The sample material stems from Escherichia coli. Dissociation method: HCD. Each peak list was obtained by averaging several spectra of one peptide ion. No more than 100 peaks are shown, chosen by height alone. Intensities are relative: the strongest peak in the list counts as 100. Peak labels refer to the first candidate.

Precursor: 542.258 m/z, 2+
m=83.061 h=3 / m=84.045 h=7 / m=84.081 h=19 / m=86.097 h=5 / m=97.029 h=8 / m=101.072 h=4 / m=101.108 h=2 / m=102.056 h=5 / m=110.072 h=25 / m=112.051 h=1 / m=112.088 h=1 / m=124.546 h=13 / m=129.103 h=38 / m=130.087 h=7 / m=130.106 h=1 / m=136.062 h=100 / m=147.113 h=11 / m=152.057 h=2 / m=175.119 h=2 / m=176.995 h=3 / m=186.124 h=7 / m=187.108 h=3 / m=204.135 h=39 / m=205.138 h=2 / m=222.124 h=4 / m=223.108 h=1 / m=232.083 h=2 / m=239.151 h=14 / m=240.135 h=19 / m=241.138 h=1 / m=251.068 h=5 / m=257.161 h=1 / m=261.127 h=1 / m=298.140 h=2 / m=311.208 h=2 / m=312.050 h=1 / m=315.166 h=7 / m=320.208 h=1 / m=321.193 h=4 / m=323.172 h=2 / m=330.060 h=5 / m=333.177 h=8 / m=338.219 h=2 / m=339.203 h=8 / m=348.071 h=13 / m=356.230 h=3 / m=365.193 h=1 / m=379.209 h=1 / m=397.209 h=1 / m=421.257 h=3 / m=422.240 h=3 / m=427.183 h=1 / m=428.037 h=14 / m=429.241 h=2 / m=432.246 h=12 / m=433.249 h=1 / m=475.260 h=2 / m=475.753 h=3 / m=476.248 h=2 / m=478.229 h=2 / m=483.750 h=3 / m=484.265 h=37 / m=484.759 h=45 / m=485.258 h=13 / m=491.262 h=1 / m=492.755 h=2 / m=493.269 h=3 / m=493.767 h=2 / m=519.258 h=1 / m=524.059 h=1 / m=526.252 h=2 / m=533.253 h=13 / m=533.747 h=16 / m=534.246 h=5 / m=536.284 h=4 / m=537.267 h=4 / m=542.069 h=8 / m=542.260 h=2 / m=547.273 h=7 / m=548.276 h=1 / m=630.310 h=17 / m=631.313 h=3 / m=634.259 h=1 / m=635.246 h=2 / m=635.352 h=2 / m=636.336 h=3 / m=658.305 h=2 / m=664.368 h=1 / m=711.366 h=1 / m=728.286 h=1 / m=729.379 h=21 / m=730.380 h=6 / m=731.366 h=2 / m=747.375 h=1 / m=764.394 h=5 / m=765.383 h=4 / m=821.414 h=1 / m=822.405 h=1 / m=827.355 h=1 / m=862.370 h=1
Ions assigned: 147.113 y1 +K | 204.135 y2 +G | 333.177 y3 +E | 432.246 y4 +V | 547.273 y5 +D | 728.286 y6 +T[Phospho] | 827.355 y7 +V | 478.229 y8 2+ +K | 257.161 b2 +QK | 356.230 b3 +V | 129.103 y1-H2O | 130.087 y1-NH3 | 186.124 y2-H2O | 187.108 y2-NH3 | 315.166 y3-H2O | 630.310 y6-H3PO4 | 729.379 y7-H3PO4 | 365.193 y7-H3PO4 2+ | 429.241 y8-H3PO4 2+ | 239.151 b2-H2O | 240.135 b2-NH3 | 338.219 b3-H2O | 339.203 b3-NH3 | 634.259 b5-H2O | 635.246 b5-NH3 | 862.370 b7-H2O | 101.072 a1 | 493.269 p-H3PO4 2+ | 533.253 p-H2O 2+ | 533.747 p-NH3 2+ | 542.260 p 2+ | 84.045 immonium E-H2O | 84.081 immonium K-NH3 | 101.108 immonium K | 102.056 immonium E | 130.106 y1-H2O iso1 | 205.138 y2 iso1 | 241.138 b2-NH3 iso1 | 433.249 y4 iso1 | 493.767 p-H3PO4 2+ iso1 | 534.246 p-NH3 2+ iso1 | 548.276 y5 iso1 | 631.313 y6-H3PO4 iso1 | 730.380 y7-H3PO4 iso1
Possible peptides: {"QKVT[Phospho]DVEGK": "99%"}
Modified residues: phosphorylation on T4
Formula: C42H75N12O19P
Theoretical neutral mass: 1082.5009 Da
Backbone bonds with an ion: 8 of 8
Source protein: Elongation factor G (fusA, P0A6M8)
Protein positions: 496-504
Species: Escherichia coli
Stretches of unproven order: none